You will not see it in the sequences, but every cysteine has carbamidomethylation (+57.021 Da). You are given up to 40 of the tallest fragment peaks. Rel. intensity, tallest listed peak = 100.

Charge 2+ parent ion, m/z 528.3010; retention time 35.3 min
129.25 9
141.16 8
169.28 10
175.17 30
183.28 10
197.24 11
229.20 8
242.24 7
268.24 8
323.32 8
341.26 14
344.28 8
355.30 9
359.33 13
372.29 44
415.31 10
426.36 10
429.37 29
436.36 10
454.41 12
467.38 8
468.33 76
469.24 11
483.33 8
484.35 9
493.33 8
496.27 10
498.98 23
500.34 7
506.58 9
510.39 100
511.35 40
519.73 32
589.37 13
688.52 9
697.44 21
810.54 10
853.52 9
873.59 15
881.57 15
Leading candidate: (+26.02)-RGQVTELAR
Estimated confidence: 0.65
Other possibilities: -
Assignments:
m/z 175.17: y1
m/z 183.28: b1
m/z 229.20: y2-NH3
m/z 341.26: y3-H2O
m/z 359.33: y3
m/z 467.38: b4
m/z 519.73: precursor-H2O(2+)
m/z 589.37: y5
m/z 688.52: y6
m/z 697.44: b6
m/z 810.54: b7
m/z 853.52: a8
m/z 873.59: y8
m/z 881.57: b8

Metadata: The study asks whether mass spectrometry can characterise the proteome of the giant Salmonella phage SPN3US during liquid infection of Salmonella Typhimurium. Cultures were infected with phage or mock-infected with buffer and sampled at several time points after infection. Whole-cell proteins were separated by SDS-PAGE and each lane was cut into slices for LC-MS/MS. Experimental condition: organism: Salmonella enterica serovar Typhimurium; material: cells; medium: M9CA medium with glucose. enzyme=trypsin. Instrument for these spectra: Orbitrap Fusion Lumos. Fragment masses are of low resolution, good to about 0.5 m/z.